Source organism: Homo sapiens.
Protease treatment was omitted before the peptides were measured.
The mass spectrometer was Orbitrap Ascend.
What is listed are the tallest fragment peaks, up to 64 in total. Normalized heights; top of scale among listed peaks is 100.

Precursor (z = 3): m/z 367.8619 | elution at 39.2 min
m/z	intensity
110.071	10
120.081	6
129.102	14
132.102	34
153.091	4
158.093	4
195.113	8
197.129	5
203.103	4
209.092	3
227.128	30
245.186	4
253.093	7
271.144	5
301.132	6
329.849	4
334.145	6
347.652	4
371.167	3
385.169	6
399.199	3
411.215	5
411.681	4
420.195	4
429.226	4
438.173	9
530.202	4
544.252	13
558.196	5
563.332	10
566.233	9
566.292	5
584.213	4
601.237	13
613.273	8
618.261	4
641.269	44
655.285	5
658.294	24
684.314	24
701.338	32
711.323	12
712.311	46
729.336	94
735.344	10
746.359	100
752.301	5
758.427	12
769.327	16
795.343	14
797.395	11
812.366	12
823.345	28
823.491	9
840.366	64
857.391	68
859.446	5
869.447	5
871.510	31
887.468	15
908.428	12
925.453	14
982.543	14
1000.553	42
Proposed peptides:
* KYHDNAQLI, secure
Modifications: none
Calculated mass: 1100.5615 Da
Backbone bonds with an ion: 6 of 8
Species: Homo sapiens
Observed mass: 1100.564 Da
Fragment matches:
mz,ion
110.071,immonium H
132.102,y1
245.186,y2
253.093,HD internal
301.132,YH internal
411.215,b3-H2O
420.195,b7-H2O++
429.226,b3
438.173,HDNA internal
530.202,YHDN internal
544.252,b4
641.269,b5-NH3
658.294,b5
701.338,a6
711.323,b6-H2O
712.311,b6-NH3
729.336,b6
840.366,b7-NH3
857.391,b7